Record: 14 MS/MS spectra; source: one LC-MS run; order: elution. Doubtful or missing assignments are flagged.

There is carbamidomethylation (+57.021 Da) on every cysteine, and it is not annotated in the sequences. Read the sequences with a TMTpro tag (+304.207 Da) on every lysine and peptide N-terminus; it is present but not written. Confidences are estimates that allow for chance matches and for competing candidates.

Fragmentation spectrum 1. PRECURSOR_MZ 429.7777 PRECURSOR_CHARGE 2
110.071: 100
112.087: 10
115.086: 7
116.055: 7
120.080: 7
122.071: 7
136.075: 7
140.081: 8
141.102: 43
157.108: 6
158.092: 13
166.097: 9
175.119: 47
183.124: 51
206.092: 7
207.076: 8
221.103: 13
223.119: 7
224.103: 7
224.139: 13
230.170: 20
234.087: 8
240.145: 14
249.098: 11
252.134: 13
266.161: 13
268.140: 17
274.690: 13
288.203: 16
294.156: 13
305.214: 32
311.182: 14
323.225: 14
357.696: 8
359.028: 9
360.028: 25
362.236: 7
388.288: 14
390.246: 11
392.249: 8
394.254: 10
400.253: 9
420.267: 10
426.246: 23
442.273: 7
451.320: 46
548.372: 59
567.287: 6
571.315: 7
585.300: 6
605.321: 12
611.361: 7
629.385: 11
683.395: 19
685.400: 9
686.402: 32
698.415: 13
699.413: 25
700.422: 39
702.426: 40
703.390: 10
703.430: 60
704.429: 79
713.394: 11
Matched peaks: -
Best match: no confident match

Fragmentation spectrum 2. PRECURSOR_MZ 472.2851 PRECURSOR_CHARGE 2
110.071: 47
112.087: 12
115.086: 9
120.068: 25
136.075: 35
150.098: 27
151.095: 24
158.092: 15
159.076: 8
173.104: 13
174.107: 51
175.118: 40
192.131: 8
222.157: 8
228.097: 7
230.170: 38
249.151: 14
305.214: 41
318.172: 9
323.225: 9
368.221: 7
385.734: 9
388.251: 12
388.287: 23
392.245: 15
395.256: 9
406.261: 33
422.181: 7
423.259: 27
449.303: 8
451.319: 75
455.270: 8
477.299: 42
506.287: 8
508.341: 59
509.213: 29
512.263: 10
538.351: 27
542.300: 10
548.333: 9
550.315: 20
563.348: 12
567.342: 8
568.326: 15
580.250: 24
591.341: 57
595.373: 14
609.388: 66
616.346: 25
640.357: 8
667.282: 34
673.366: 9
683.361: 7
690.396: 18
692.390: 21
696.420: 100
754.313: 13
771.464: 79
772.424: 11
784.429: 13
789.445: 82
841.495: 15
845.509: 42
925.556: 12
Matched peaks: -
Best match: unassigned

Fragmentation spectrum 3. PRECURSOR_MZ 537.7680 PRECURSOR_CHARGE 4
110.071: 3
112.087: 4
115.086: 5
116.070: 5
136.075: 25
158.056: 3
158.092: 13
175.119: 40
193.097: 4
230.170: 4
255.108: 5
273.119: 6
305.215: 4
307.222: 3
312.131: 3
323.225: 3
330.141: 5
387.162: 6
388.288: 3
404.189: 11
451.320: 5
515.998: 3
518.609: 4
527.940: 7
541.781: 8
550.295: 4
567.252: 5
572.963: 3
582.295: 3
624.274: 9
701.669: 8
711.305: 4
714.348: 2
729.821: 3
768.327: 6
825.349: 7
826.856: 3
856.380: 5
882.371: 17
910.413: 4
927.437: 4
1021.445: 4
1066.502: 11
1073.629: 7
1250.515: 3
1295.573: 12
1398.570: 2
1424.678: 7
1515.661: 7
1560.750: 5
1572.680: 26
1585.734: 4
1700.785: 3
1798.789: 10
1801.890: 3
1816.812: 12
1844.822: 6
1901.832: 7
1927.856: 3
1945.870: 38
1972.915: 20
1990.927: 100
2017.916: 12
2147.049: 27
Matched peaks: -
Best match: no peptide assigned

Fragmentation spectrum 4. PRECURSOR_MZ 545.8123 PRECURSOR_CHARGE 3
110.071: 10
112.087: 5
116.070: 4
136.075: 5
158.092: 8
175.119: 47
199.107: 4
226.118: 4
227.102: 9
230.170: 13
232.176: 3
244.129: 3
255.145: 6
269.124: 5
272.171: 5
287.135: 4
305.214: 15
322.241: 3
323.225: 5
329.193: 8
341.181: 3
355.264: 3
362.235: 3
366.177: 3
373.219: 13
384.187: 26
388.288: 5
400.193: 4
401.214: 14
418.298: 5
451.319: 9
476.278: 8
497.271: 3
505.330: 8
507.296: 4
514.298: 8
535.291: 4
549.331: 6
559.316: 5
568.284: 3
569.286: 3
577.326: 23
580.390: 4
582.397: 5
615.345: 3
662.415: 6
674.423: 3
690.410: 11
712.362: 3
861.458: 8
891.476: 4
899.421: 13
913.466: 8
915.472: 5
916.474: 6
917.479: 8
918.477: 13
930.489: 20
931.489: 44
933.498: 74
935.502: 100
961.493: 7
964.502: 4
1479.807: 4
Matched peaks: -
Best match: no reliable match
Part of the spectrum fits: GNTLPER (2+), giving 175.119 = y1, 401.214 = y3, 476.278 = b2, 514.298 = y4, 577.326 = b3, 615.345 = y5, 690.410 = b4

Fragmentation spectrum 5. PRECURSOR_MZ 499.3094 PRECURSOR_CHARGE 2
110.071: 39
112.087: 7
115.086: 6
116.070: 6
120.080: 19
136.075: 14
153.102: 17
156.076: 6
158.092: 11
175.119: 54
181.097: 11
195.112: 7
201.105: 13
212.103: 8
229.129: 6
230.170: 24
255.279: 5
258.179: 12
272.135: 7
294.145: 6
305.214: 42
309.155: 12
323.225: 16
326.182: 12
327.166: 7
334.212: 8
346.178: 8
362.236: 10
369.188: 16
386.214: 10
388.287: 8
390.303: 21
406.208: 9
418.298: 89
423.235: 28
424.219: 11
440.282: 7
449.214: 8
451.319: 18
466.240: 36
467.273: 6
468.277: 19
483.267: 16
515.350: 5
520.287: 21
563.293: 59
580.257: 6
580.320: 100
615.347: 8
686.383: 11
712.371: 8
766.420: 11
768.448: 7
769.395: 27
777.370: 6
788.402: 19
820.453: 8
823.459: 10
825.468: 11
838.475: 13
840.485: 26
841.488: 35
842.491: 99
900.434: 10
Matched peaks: 175.119 = y1, 386.214 = y4, 483.267 = y5, 580.320 = y6, 418.298 = b1, 515.350 = b2, 158.092 = y1-NH3, 272.135 = y3-NH3, 369.188 = y4-NH3, 466.240 = y5-NH3, 563.293 = y6-NH3, 390.303 = a1, 212.103 = int(PGG), 309.155 = int(PPGG), 406.208 = int(PPPGG), 112.087 = immonium R-NH3, 305.214 = cleaved tag
Best match: IPPPGGR
Confidence: low

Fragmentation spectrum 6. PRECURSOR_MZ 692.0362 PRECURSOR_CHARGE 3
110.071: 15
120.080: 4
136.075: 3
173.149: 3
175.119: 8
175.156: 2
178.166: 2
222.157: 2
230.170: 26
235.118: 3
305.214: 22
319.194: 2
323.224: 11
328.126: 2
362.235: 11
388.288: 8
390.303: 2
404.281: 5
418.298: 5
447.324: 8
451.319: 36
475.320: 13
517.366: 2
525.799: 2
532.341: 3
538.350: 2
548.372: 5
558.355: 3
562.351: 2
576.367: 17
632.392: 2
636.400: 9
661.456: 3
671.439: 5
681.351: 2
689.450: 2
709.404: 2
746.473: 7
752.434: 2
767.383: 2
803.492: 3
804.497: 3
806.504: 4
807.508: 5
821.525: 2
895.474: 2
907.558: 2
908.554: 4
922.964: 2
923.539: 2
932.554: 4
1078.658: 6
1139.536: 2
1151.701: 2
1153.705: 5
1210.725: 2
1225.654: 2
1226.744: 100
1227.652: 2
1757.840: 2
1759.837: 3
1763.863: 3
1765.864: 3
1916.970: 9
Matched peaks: 451.319 = y1, 709.404 = y3, 895.474 = y5, 1139.536 = y7, 404.281 = b1, 517.366 = b2, 632.392 = b3, 525.799 = b6++, 562.351 = y2-H2O, 120.080 = immonium F, 305.214 = cleaved tag
Best match: VIDRFDEGEEEK
Confidence: fairly high

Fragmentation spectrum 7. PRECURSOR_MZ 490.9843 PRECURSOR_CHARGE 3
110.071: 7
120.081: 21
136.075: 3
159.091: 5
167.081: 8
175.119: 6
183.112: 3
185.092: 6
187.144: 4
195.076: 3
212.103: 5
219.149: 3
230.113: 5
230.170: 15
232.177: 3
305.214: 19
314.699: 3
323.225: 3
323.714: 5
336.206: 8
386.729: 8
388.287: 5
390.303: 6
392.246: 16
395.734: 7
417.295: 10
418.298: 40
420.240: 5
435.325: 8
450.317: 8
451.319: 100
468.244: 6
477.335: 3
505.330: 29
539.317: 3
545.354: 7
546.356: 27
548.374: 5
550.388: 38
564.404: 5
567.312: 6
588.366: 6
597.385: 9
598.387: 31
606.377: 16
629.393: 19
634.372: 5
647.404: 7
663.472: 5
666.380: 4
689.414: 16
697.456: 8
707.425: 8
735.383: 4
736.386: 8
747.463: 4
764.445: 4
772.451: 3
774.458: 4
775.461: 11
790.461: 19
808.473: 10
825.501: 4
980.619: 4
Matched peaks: 451.319 = y1, 564.404 = y2, 663.472 = y3, 418.298 = b1, 606.377 = b3, 707.425 = b4, 808.473 = b5, 588.366 = b3-H2O, 689.414 = b4-H2O, 790.461 = b5-H2O, 390.303 = a1, 305.214 = cleaved tag
Best match: LTSTTVIK
Confidence: fairly high

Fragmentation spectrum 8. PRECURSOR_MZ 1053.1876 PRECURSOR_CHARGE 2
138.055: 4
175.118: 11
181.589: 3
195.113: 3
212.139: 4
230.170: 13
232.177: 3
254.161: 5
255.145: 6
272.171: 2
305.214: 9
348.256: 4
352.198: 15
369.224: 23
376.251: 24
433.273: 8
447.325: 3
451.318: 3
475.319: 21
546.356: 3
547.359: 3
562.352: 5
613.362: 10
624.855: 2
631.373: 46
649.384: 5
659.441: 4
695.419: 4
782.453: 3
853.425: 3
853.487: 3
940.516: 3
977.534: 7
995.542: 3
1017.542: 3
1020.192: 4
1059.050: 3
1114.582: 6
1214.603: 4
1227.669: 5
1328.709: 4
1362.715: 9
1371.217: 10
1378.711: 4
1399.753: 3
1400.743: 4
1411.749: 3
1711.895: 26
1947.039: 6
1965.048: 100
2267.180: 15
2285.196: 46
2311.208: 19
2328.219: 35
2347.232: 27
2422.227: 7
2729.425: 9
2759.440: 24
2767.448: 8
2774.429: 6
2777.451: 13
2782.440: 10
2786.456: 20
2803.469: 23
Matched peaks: -
Best match: unidentified

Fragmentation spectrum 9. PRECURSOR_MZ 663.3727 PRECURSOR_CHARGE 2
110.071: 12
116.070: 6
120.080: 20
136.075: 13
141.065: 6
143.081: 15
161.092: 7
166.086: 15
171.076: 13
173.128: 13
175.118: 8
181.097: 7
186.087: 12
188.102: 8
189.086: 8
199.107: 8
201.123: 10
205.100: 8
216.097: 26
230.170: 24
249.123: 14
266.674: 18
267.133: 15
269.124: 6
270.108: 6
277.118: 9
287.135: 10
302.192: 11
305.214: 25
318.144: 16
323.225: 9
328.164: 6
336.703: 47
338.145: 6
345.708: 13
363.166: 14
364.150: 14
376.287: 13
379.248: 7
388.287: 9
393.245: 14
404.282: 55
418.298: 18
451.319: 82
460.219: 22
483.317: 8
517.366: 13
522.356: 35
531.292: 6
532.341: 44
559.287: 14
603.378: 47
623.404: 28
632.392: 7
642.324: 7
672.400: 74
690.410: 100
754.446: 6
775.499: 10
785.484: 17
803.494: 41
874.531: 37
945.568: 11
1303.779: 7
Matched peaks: -
Best match: no confident match

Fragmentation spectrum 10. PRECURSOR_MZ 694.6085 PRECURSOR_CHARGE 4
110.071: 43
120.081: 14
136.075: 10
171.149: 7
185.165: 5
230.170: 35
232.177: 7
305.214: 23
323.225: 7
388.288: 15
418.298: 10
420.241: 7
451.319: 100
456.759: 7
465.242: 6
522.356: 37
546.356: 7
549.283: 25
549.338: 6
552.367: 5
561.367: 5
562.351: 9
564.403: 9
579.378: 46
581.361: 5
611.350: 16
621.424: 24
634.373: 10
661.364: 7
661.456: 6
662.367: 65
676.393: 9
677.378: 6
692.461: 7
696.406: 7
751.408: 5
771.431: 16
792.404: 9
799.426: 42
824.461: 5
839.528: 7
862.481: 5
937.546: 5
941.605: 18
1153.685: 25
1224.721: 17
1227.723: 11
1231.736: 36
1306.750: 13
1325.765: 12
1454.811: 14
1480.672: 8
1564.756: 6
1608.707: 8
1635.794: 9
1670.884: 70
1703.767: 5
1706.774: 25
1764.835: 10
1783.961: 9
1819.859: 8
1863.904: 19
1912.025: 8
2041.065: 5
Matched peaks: -
Best match: none found
Part of the spectrum fits: GKFPDATETDLQELVAK (4+), giving 451.319 = y1, 522.356 = y2, 621.424 = y3, 941.605 = b3, 1153.685 = b5, 1224.721 = b6, 1325.765 = b7, 1454.811 = b8, 1670.884 = b10, 1783.961 = b11, 1912.025 = b12, 2041.065 = b13

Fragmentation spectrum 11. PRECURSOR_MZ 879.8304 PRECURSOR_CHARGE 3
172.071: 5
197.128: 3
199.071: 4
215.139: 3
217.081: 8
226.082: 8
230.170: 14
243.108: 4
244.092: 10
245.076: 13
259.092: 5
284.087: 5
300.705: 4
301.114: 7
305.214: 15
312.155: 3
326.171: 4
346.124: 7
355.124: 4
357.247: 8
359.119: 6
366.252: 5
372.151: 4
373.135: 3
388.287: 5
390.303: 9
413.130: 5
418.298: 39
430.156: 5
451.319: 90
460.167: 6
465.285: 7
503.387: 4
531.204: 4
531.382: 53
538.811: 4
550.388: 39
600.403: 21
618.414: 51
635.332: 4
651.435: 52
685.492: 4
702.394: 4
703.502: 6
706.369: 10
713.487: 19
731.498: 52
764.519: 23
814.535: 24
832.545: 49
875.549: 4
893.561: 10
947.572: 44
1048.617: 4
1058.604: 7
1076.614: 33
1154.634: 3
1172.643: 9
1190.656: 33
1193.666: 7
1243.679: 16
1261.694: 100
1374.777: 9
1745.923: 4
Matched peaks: -
Best match: no confident match

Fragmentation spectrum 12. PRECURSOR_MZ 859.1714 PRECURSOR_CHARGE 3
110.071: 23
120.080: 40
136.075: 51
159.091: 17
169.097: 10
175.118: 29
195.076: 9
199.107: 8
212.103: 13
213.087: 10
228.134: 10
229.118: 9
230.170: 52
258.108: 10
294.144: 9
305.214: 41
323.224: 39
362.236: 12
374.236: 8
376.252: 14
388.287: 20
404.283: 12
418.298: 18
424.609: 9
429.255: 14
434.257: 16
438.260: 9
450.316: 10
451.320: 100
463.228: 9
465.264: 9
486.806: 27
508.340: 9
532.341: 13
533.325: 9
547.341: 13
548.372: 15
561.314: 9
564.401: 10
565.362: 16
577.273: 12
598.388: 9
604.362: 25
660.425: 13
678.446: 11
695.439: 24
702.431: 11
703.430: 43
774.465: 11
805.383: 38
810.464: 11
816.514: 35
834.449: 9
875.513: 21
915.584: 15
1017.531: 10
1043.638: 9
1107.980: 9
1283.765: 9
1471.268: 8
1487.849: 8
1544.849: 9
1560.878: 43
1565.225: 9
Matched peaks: 451.320 = y1, 565.362 = y2, 678.446 = y3, 376.252 = b1, 604.362 = b3, 703.430 = b4, 816.514 = b5, 915.584 = b6, 1043.638 = b8, 228.134 = int(VGA), 258.108 = int(GAE), 305.214 = cleaved tag
Best match: ADLVIVGAEGVVENGGIINK
Confidence: fairly high
Probably mixed in: EIINTYTEAVQTVDPFK (3+), giving 547.341 = b2, 598.388 = y2, 660.425 = b3, 695.439 = y3, 774.465 = b4, 810.464 = y4, 875.513 = b5

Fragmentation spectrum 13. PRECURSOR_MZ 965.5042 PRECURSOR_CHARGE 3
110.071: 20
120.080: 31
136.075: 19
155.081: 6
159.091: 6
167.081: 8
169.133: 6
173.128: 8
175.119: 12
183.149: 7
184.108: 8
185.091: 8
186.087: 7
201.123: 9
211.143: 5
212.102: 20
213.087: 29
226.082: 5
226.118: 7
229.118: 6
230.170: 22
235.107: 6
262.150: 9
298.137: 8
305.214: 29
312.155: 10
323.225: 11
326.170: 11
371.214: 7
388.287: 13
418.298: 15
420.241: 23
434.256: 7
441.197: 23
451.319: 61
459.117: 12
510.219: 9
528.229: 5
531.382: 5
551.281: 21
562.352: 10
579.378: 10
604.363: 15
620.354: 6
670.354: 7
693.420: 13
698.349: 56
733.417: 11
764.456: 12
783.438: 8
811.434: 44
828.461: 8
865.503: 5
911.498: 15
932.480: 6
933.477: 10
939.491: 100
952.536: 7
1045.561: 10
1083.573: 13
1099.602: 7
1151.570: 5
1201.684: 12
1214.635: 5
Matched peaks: -
Best match: no reliable match

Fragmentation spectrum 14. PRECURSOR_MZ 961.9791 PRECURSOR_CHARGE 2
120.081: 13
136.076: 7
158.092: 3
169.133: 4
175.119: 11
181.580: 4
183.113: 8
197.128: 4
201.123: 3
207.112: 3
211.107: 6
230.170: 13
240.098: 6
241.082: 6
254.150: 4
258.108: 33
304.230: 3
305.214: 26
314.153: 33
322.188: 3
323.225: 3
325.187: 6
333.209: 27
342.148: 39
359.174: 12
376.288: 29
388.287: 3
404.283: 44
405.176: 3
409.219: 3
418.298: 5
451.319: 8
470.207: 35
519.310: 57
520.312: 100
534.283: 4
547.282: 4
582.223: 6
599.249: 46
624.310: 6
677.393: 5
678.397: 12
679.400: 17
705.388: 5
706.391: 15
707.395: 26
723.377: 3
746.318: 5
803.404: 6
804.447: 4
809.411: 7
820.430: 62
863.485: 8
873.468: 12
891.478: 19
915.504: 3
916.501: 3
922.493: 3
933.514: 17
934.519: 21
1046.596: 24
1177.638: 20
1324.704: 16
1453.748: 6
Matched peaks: -
Best match: no peptide assigned

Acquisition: The sample originates from Mus musculus. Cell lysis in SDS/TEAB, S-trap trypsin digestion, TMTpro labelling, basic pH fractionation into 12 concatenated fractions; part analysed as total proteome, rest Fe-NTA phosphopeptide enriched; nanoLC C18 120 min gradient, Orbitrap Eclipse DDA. Conditions of this sample: material: chondrocytes; extract: total protein (unenriched); fraction: 05. Peptides were produced with trypsin as the protease.